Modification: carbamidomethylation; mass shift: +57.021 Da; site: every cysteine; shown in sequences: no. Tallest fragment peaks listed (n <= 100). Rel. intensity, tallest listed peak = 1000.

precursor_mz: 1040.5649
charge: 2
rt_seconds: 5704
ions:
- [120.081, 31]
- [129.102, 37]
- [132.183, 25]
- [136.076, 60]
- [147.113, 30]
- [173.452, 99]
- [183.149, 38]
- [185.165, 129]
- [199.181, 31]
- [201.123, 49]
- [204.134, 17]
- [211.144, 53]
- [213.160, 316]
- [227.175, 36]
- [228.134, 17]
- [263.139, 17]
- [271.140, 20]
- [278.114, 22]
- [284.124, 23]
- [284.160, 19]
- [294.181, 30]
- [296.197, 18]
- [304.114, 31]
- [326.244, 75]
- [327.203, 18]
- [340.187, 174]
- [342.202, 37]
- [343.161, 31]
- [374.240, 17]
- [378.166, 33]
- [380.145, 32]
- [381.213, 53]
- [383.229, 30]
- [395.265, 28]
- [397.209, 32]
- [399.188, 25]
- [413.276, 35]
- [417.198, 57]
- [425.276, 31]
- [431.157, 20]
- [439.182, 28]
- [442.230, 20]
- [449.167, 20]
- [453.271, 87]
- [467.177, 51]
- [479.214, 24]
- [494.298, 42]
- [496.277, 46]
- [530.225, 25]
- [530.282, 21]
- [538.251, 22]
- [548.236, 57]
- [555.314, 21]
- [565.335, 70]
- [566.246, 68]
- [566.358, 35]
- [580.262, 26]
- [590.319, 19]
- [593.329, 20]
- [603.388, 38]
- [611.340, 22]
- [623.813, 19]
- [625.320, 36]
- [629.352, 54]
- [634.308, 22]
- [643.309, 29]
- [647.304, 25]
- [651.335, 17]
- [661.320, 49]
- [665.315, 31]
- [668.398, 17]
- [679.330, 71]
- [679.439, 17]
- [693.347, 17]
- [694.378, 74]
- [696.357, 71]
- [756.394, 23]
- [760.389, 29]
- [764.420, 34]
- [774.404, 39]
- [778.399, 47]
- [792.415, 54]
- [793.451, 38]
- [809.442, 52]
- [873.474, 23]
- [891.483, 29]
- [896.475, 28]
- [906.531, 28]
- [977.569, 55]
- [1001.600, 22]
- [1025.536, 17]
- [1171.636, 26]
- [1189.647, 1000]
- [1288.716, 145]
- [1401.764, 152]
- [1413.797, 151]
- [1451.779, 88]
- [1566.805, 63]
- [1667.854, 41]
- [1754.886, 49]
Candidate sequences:
1. VLLSTDYVPDALVEALSFK, almost certain
Precursor error: +0.6 ppm; From protein: Phenylacetate-coenzyme A ligase (paaK, A0AA86E063); Organism: Sulfurospirillum multivorans
Peaks accounted for:
imm(F): 120.081
y1-H2O+: 129.102
imm(Y): 136.076
y1+: 147.113
a2+: 185.165
internal-LL-CO: 199.181
internal-LS: 201.123
b2+: 213.160
internal-LL: 227.175
internal-YV: 263.139
internal-PDA: 284.124
y2+: 294.181
internal-STD: 304.114
b3+: 326.244
internal-LVE: 342.202
internal-DYV: 378.166
internal-TDY: 380.145
y3+: 381.213
b4-H2O+: 395.265
internal-PDAL: 397.209
b4+: 413.276
internal-LSTD: 417.198
internal-STDY: 467.177
internal-TDYV: 479.214
y4+: 494.298
internal-PDALV: 496.277
y5+: 565.335
b6-H2O+: 611.340
internal-PDALVE: 625.320
b6+: 629.352
y6+: 694.378
a7+: 764.420
b7-H2O+: 774.404
b7+: 792.415
y7+: 793.451
b8-H2O+: 873.474
b8+: 891.483
y8+: 906.531
y9+: 977.569
y11-H2O+: 1171.636
y11+: 1189.647
y12+: 1288.716
y13+: 1451.779
y14+: 1566.805
y15+: 1667.854
y16+: 1754.886

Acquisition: The study covers Sulfurospirillum multivorans and Sulfurospirillum cavolei NBRC 109482. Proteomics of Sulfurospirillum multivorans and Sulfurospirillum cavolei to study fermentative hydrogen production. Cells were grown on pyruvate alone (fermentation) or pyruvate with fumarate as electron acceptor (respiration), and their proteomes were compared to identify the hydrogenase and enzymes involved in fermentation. Sample details: material: cells; extract: crude extract, short SDS gel cleanup. The proteins had been digested by trypsin. The instrument in this experiment was Orbitrap Fusion; ions were fragmented by HCD.